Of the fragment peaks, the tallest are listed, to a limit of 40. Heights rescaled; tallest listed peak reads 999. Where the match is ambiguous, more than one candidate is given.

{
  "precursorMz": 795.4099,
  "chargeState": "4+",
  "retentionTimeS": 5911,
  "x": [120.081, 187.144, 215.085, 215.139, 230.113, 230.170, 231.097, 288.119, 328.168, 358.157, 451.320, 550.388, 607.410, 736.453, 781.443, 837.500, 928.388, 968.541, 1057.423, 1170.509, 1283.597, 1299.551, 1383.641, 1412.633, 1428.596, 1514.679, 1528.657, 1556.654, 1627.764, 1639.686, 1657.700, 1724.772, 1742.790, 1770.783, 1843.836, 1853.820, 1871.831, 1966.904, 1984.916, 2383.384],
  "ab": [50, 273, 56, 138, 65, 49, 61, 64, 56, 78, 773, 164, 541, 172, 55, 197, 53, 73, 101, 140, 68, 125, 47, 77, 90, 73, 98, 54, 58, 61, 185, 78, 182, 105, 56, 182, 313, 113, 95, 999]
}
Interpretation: TLTQEEITENHSMLDELLLMTEGVK(+304.21) [99%]
Calculated monoisotopic mass: 3177.6110 Da; Precursor mass error: -0.2 ppm; Cleavages seen: 13 of 24; Protein match: Ras-specific guanine nucleotide-releasing factor 1 (Rasgrf1, P28818); Protein positions: 977-1001; Organism: Rattus norvegicus; Order not fixed by the main ion series: T1-L2, T3-S12
Matched peaks: 187.144 [a2]; 215.139 [b2]; 230.113 [internal TQ]; 231.097 [internal TE]; 288.119 [internal TEG]; 451.320 [y1]; 550.388 [y2]; 607.410 [y3]; 736.453 [y4]; 837.500 [y5]; 968.541 [y6]; 1383.641 [b12]; 1514.679 [b13]; 1627.764 [b14]; 1724.772 [b15-H2O]; 1742.790 [b15]; 1843.836 [a16]; 1853.820 [b16-H2O]; 1871.831 [b16]; 1966.904 [b17-H2O]; 1984.916 [b17]

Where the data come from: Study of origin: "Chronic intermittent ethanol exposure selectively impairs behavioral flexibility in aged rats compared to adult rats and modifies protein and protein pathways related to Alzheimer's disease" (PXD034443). Derived from Rattus norvegicus. Conditions of this sample: material: hippocampus; time: young adult (8 weeks old at start); tmt mix: ethanol gavage and water gavage rats; fraction: 18. Proteolytic enzyme: trypsin. Instrument = Q Exactive HF.